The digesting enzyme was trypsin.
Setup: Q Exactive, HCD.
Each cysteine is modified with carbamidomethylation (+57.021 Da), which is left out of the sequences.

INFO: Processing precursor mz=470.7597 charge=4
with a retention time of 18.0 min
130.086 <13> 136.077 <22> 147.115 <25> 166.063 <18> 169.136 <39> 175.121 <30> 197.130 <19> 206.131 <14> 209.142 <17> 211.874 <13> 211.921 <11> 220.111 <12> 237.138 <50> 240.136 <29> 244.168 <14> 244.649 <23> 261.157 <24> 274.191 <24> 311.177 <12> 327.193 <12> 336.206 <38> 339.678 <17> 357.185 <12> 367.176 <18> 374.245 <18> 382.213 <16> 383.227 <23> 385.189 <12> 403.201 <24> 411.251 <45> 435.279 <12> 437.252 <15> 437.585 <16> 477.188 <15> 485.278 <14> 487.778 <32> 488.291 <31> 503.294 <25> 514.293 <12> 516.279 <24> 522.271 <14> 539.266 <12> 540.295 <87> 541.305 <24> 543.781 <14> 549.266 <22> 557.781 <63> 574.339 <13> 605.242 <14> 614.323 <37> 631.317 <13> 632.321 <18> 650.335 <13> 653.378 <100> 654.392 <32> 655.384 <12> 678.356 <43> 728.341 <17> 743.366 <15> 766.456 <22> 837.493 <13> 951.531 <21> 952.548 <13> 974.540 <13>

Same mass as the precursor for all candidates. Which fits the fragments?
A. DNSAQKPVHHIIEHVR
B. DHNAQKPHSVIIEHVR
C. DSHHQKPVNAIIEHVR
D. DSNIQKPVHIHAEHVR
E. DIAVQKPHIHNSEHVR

DSHHQKPVNAIIEHVR, labeled C. Looking at matched b and y ions, we get 9 for A, 10 for B, 17 for C, 4 for D and 5 for E.

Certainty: very high
What each peak is: 175.121: y1+; 206.131: y3++; 274.191: y2+; 327.193: y5++; 367.176: b6++; 382.213: internal PVNA; 383.227: y10+++; 411.251: y3+; 477.188: b4+; 514.293: y13+++; 522.271: y4-H2O+; 540.295: y4+; 549.266: b10-NH3++; 557.781: b10++; 574.339: y10++; 605.242: b5+; 614.323: b11++; 653.378: y5+; 766.456: y6+; 837.493: y7+; 951.531: y8+